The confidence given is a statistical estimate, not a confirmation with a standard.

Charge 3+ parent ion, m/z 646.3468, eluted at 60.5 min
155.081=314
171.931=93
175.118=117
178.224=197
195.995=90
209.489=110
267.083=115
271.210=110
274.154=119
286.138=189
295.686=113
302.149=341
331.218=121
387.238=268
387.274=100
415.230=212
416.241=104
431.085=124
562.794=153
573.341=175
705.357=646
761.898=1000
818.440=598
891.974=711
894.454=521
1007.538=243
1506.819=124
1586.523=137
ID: GPFLLDVAHLADDIERR
ID confidence: confident, 99%
Molecular formula: C86H137N25O26 | Error: +1.0 ppm | Share of listed intensity explained: 69% | Backbone bonds with an ion: 8 of 16 | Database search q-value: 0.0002 | Source protein: Hydrolase, alpha/beta fold family protein, putative (MSMEG_1655, A0QSZ4) | Precursor neutral mass: 1936.019 Da | Order not shown by the fragments: G1-P2, D6-A8, H9-D13, I14-E15
Peak annotations: 155.081 (b2) | 175.118 (y1) | 274.154 (a3) | 286.138 (internal DVA) | 302.149 (b3) | 331.218 (y2) | 387.238 (a4) | 415.230 (b4) | 562.794 (y9^2) | 573.341 (y4) | 705.357 (y12^2) | 761.898 (y13^2) | 818.440 (y14^2) | 891.974 (y15^2)

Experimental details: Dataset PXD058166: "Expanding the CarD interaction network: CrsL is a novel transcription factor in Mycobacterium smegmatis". Species: Mycolicibacterium smegmatis. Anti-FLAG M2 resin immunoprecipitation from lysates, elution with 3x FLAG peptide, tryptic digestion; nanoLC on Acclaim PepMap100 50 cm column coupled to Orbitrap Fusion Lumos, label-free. Sample details: material: cells; genotype: CarD-FLAG; treatment: anhydrotetracycline induction; dose: 1 ng/mL anhydrotetracycline; time: stationary phase (24 h); medium: Middlebrook 7H9 with 0.2% glycerol and 0.05% Tween 80; extract: anti-FLAG immunoprecipitation eluate. The digest was prepared with trypsin. The fragmentation method was HCD, and the measurements were made on Orbitrap Fusion Lumos.